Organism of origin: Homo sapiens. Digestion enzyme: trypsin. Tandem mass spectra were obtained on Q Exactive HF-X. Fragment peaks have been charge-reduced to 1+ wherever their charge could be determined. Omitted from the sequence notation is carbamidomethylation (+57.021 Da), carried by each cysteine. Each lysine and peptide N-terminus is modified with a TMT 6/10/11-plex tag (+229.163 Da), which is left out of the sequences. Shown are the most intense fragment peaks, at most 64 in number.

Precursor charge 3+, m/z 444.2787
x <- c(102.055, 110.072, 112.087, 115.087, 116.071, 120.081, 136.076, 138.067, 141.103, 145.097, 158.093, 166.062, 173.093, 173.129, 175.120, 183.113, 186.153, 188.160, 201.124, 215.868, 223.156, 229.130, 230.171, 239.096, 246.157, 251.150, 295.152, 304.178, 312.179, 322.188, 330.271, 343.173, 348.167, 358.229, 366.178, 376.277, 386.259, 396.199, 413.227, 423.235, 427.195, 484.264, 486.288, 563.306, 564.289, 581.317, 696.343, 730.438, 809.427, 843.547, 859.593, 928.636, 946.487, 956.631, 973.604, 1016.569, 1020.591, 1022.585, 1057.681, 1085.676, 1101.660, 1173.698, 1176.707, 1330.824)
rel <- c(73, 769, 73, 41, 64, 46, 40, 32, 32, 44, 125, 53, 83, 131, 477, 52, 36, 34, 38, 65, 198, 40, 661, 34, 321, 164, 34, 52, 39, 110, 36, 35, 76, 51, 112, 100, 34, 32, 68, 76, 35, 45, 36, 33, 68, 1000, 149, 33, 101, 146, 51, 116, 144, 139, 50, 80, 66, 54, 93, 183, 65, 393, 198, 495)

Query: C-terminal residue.
The residue is arginine (R).

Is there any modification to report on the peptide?
None.

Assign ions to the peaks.
y1+ 175.120
y2+ 246.157
y7+ 973.604
b1+ 358.229
b4+ 843.547
b5+ 956.631
b6+ 1085.676
y1-NH3+ 158.093
y2-NH3+ 229.130
a5+ 928.636
a6+ 1057.681
precursor+ 1330.824
E immonium 102.055
R-NH3 immonium 112.087
cleaved tag 230.171

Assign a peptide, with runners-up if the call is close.
QKAGLEAR
Conf.: 98%

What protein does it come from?
F-box only protein 21 (FBXO21, O94952), residues 104 to 111.

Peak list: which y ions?
y1, y2 and y7.

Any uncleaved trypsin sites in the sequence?
Yes; the enzyme missed 1, after K2.

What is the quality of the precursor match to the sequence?
The mass error is +0.6 ppm, as the calculated m/z is 444.2784.